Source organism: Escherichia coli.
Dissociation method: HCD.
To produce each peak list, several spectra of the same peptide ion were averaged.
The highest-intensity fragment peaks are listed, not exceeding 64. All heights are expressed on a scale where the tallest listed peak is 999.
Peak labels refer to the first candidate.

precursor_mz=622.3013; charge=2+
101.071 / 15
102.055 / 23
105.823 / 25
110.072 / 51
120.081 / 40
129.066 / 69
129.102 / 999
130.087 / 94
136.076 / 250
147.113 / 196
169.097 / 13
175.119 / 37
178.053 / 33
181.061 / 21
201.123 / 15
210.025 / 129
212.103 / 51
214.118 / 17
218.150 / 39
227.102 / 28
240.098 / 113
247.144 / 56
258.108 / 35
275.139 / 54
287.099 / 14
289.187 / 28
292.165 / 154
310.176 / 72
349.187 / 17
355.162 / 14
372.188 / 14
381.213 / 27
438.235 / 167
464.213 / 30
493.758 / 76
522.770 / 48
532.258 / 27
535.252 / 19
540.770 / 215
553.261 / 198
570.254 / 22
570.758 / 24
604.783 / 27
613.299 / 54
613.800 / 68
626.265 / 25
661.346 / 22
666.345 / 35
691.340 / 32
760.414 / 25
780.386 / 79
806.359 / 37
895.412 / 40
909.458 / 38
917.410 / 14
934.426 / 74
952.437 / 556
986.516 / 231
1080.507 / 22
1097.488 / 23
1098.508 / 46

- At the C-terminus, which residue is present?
  That is lysine (K).

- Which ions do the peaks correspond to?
  101.071 -> internal GA-28; 129.066 -> internal GA; 129.102 -> y1-18; 130.087 -> y1-17; 136.076 -> Y immonium; 147.113 -> y1; 275.139 -> b2-17; 287.099 -> internal GDN; 292.165 -> b2; 310.176 -> y2; 349.187 -> b3; 381.213 -> y3; 438.235 -> y4; 464.213 -> b4; 532.258 -> y10-17^2; 540.770 -> y10^2; 553.261 -> y5; 613.299 -> parent-18^2; 613.800 -> parent-18^2 13C; 666.345 -> y6; 691.340 -> b6; 780.386 -> y7; 806.359 -> b7; 895.412 -> y8; 934.426 -> b9; 952.437 -> y9; 1097.488 -> b10

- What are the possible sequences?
  YKGDNIN[Deamidated]GAYK
ID confidence: confident, 99%

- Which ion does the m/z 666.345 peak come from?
  The peak at m/z 666.345 is assigned to y6, which represents the last 6 residues (INGAYK), charge 1+.

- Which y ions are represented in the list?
  y1, y2, y3, y4, y5, y6, y7, y8, y9 and y10.

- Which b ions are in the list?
  b2, b3, b4, b6, b7, b9 and b10.